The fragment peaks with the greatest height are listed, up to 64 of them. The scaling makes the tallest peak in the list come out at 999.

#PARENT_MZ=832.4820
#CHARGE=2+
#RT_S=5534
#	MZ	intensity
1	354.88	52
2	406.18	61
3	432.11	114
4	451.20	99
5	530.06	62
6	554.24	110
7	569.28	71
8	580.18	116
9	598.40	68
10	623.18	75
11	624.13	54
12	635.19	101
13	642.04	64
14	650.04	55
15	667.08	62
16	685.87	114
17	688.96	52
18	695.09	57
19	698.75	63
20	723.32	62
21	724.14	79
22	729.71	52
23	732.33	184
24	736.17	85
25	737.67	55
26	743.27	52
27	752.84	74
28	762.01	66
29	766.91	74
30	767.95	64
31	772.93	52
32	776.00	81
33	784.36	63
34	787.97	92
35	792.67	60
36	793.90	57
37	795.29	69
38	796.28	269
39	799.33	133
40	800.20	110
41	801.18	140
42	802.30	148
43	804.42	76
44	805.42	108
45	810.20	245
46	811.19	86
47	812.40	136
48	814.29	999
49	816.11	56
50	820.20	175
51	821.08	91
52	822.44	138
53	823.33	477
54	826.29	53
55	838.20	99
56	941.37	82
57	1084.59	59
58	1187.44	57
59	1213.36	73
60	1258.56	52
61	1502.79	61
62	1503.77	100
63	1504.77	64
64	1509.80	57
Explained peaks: 451.20 (y1 +K[TMTpro]), 580.18 (y2 +E), 826.29 (y4 +FV), 941.37 (y5 +D), 1187.44 (y7 +FV), 1258.56 (y8 +A), 406.18 (b1 +[TMTpro]-T), 723.32 (b4 +AFV), 838.20 (b5 +D), 1084.59 (b7 +FV), 1213.36 (b8 +E), 820.20 (b5-18), 823.33 (prec-18^2), 821.08 (b5-18+i)
Proposed sequence: [TMTpro]-TAFVDFVEK[TMTpro] - confident
Modified residues: a TMTpro tag on the N-terminus and a TMTpro tag on K9; Precursor mass error: +1.0 ppm; Intensity explained: 23%; Bonds covered: 6 of 8; From protein: Transcription factor COE3 (EBF3, Q9H4W6); Taxon: Homo sapiens; Stretches of unproven order: F3-V4, F6-V7

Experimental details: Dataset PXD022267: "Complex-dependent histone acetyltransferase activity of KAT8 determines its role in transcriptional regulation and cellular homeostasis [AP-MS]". Taxon: Homo sapiens. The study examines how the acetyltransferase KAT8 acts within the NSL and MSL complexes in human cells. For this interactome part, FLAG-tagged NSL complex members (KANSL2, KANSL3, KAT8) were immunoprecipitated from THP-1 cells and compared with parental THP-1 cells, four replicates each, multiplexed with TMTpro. Anti-FLAG M2 immunoprecipitation from THP-1 lysates, on-bead LysC/trypsin digestion, TMTpro 16-plex labelling, high-pH reversed-phase fractionation into superfractions; nanoAcquity UPLC, 50 cm EasySpray column, Orbitrap Fusion Lumos SPS-MS3. Sample conditions: strain: THP-1; material: cells, anti-FLAG immunoprecipitate; treatment: anti-FLAG pull-down; mixed bait: parental, FLAG-KANSL2, FLAG-KANSL3, FLAG-KAT8. Proteins were subjected to digestion with trypsin. Mass spectrometer: Orbitrap Fusion Lumos. Fragmentation method: CID. Fragments were measured at unit resolution, so match them within 0.5 m/z.